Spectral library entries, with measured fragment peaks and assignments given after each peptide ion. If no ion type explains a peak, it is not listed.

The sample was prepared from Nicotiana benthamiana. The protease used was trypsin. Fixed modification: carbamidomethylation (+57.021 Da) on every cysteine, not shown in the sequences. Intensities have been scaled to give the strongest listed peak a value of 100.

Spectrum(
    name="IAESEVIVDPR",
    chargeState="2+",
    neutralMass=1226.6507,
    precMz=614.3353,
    ms2=[(1114.573, 47.0, "y10"), (1043.536, 34.2, "y9"), (914.498, 86.8, "y8"), (827.467, 16.9, "y7"), (698.416, 53.4, "y6"), (605.321, 19.4, "parent-H2O²⁺"), (599.350, 68.0, "y5"), (316.150, 15.1, "internal-SEV"), (288.119, 16.3, "internal-AES"), (272.170, 100.0, "y2")]
)
Confidence in the match: 99%

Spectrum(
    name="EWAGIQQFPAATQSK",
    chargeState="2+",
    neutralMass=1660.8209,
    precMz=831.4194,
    ms2=[(1346.708, 10.9, "y13"), (1105.556, 55.6, "y10"), (977.506, 80.4, "y9"), (960.457, 36.5, "b8"), (942.435, 24.6, "b8-H2O"), (849.449, 66.1, "y8"), (796.378, 18.2, "b7-NH3"), (795.383, 13.0, "b7-H2O"), (702.375, 100.0, "y7"), (605.334, 17.6, "y6"), (557.268, 15.5, "b5"), (553.286, 34.6, "y10²⁺"), (539.264, 29.5, "b5-H2O"), (534.284, 35.4, "y5"), (529.275, 16.1, "a5"), (444.186, 24.6, "b4"), (426.177, 52.2, "b4-H2O"), (387.159, 15.2, "b3"), (369.157, 35.6, "b3-H2O"), (288.139, 15.3, "a2")]
)
Confidence in the match: 99%